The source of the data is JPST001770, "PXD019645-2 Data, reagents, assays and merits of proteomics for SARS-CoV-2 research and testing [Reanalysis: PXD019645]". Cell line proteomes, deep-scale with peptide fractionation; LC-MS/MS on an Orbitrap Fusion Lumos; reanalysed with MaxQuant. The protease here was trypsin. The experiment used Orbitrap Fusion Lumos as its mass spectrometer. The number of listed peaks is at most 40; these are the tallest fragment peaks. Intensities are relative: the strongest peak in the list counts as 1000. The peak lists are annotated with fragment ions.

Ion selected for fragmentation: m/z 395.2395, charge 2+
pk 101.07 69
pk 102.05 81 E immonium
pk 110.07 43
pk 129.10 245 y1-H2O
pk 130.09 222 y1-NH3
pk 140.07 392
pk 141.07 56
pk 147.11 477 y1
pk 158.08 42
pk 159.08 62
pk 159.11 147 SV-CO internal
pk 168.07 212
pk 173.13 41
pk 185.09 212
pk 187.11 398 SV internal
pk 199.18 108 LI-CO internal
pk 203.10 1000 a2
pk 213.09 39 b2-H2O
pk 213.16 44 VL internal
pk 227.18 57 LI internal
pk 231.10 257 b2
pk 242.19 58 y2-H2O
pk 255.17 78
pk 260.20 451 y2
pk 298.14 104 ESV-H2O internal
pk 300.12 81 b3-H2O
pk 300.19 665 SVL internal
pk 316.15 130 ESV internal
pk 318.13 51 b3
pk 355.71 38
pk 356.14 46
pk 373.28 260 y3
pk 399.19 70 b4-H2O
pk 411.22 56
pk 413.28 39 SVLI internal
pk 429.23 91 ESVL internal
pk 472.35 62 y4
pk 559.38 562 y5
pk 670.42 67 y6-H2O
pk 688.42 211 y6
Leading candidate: TESVLIK (99%)
Chemical formula: C35H64N8O12; Calculated monoisotopic mass: 788.4644 Da; Precursor mass error: +0.1 ppm; Bond coverage: 6 of 6; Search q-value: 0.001